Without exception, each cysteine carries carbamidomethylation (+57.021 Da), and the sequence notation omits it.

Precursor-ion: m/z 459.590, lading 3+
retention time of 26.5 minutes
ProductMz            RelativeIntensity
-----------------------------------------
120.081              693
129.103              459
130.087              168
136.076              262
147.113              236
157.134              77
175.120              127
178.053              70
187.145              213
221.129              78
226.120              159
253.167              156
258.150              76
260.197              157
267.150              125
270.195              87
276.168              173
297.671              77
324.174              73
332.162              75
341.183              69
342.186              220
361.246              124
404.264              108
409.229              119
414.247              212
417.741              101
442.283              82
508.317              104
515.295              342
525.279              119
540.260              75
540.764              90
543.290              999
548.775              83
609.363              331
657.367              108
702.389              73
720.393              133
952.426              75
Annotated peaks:
  147.113 y1 +K
  260.197 y2 +L
  361.246 y3 +T
  508.317 y4 +F
  609.363 y5 +T
  417.741 y7^2+ +PQ
  270.195 b2 +LR
  414.247 b4 +SG
  543.290 b5 +E
  129.103 y1-18
  130.087 y1-17
  720.393 y6-17
  409.229 y7-17^2+
  253.167 b2-17
  525.279 b5-18
  515.295 a5
  226.120 int. PQ
  120.081 imm F
Best candidate: LRSGEPQTFTLK
Est. probability: 99%
Modifications: none | Theoretical neutral mass: 1375.7460 Da | Bond coverage: 8 of 11 | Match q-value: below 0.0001 | Protein match: Integrin beta-1 (ITGB1, P05556) | Protein positions: 123-134

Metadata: The biological source of the sample is Homo sapiens. Conditions of this sample: material: conditioned medium; extract: GFP-trap immunoprecipitation after DTBP cross-linking. Peptides were produced with trypsin as the protease. Setup: Q Exactive HF, HCD.